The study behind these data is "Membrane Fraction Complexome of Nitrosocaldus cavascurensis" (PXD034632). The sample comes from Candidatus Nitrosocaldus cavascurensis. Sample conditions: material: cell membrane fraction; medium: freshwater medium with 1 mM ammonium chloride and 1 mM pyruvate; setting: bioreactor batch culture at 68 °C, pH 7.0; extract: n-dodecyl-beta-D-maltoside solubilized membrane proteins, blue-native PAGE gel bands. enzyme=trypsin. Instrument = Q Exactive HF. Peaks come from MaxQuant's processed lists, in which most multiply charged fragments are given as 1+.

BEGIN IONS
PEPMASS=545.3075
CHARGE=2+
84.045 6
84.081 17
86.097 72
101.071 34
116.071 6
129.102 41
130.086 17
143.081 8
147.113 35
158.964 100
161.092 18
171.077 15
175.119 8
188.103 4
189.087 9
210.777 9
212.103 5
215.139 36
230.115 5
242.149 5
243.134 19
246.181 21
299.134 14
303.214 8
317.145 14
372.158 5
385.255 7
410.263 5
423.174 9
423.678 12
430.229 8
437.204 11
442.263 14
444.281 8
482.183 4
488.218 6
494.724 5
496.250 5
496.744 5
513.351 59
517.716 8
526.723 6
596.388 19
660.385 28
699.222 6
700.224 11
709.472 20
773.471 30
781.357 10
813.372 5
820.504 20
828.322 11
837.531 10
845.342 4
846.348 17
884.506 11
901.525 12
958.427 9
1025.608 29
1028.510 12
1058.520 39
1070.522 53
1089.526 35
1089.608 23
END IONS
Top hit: STQLM(+15.99)PLRK
Confidence: very high, 99%
Competing matches: none found
PTMs: oxidation on M5
Theoretical neutral mass: 1088.6012 Da
Bond coverage: 6 of 8
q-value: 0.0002
Organism: Candidatus Nitrosocaldus
Marked peaks: 84.045 (Imm-Q-NH3), 84.081 (Imm-K-NH3), 86.097 (Imm-L/I), 101.071 (Imm-Q), 129.102 (y1-H2O), 130.086 (y1-NH3), 147.113 (y1), 161.092 (a2), 171.077 (b2-H2O), 189.087 (b2), 299.134 (b3-H2O), 303.214 (y2), 317.145 (b3), 430.229 (b4), 513.351 (y4), 596.388 (y5-CH4SO), 660.385 (y5), 709.472 (y6-CH4SO), 773.471 (y6), 837.531 (y7-CH4SO), 884.506 (y7-NH3), 901.525 (y7), 1089.608 (parent)